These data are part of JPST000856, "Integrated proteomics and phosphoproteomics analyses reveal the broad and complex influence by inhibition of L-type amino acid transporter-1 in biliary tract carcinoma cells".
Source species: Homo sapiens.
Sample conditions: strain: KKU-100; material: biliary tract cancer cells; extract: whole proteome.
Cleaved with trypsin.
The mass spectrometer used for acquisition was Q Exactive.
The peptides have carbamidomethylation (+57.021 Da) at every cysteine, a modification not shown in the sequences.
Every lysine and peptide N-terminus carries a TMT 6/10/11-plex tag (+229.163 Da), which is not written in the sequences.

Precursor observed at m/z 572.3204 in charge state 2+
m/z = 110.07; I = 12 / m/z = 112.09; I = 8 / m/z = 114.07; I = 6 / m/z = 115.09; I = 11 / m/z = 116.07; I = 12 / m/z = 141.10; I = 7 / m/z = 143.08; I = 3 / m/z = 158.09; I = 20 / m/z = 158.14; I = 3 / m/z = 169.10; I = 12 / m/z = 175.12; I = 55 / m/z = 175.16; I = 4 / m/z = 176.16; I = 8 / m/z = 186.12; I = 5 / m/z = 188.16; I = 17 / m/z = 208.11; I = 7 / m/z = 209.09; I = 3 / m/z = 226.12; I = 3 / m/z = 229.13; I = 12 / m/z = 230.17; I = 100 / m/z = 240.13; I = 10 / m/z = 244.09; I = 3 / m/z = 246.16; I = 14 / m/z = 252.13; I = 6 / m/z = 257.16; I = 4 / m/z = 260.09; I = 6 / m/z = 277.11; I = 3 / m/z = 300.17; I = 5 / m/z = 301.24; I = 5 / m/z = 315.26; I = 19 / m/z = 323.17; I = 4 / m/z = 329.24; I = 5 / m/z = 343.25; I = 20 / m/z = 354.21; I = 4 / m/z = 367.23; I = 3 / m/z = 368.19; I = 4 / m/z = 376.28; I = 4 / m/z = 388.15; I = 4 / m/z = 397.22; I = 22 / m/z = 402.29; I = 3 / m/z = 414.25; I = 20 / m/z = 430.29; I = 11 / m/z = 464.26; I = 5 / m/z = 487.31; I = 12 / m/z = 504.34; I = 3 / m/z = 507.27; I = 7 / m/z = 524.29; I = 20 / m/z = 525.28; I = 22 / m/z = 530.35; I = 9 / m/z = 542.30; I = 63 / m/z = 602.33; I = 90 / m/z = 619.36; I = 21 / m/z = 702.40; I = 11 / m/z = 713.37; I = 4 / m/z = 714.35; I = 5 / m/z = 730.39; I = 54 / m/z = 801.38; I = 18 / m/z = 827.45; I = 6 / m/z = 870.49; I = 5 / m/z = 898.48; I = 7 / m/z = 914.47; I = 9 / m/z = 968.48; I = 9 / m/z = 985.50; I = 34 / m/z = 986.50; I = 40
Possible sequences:
- LSGDQPAAR: 0.99
Modified residues: only the fixed ones; Formula: C45[13C]4H83N14[15N]O16; Monoisotopic mass: 1142.6247 Da; Taxon: Homo sapiens; Precursor neutral mass: 1142.626 Da; Residues whose order the peaks leave open: none
Fragment ions: [(175.12, "y1"), (246.16, "y2"), (414.25, "y4"), (542.30, "y5"), (714.35, "y7"), (801.38, "y8"), (343.25, "b1"), (430.29, "b2"), (487.31, "b3"), (602.33, "b4"), (730.39, "b5"), (827.45, "b6"), (898.48, "b7"), (158.09, "y1-17"), (229.13, "y2-17"), (300.17, "y3-17"), (397.22, "y4-17"), (525.28, "y5-17"), (713.37, "b5-17"), (315.26, "a1"), (402.29, "a2"), (702.40, "a5"), (870.49, "a7"), (115.09, "int(AA-28)"), (141.10, "int(PA-28)"), (143.08, "int(AA)"), (169.10, "int(PA)"), (226.12, "int(QP)"), (240.13, "int(PAA)"), (244.09, "int(DQ)"), (260.09, "int(SGD)"), (368.19, "int(QPAA)"), (388.15, "int(SGDQ)"), (112.09, "Imm-R-17"), (230.17, "cleaved tag")]